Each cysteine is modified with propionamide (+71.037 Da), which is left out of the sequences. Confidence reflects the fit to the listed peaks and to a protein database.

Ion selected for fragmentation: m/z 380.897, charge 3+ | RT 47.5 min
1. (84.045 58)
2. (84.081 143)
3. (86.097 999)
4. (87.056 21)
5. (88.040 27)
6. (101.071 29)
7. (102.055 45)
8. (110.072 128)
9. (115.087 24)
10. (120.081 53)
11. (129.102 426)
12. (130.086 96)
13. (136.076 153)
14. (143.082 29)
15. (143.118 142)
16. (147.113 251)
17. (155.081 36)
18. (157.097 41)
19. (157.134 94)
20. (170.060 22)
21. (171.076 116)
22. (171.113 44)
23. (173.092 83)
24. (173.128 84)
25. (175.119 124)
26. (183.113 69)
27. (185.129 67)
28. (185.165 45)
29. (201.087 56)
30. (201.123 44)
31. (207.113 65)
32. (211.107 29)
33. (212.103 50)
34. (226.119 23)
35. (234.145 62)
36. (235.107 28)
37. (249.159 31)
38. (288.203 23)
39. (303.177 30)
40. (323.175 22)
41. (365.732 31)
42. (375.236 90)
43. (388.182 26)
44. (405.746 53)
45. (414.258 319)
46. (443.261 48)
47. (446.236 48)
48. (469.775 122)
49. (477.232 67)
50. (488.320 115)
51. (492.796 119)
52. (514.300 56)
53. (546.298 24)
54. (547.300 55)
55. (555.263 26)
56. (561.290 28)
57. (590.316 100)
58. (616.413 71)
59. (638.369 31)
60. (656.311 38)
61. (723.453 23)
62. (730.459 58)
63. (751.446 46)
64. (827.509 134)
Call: IAEPNKLTVR [99%]
PTMs: none
Formula: C50H89N15O15
Bonds covered: 8 of 9
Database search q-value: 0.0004
From protein: Sushi repeat-containing protein SRPX (SRPX, P78539)
Location: 191-200
Organism: Homo sapiens
Observed mass: 1139.669 Da
Residues whose order the peaks leave open: T8-V9
Labelled peaks:
- y1, 175.119
- y3, 375.236
- y4, 488.320
- y5, 616.413
- y6, 730.459
- y6++, 365.732
- y7, 827.509
- y7++, 414.258
- y9++, 514.300
- b2, 185.129
- y7-NH3++, 405.746
- y8-H2O++, 469.775
- a2, 157.134
- internal AE-CO, 173.092
- internal TV-CO, 173.128
- internal TV-H2O, 183.113
- internal AE, 201.087
- internal TV, 201.123
- internal PN, 212.103
- imm. E-H2O, 84.045
- imm. K-NH3, 84.081
- imm. L/I, 86.097
- imm. N, 87.056
- imm. E, 102.055

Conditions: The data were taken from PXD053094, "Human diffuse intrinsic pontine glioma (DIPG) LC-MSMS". The sample material stems from Homo sapiens. Experimental condition: material: anti-Flag immunoprecipitate from whole-cell lysate; extract: Flag affinity pull-down, SDS-PAGE gel bands. Proteolytic enzyme: trypsin. The peptide ions were fragmented by HCD; the mass spectrometer was Q Exactive HF.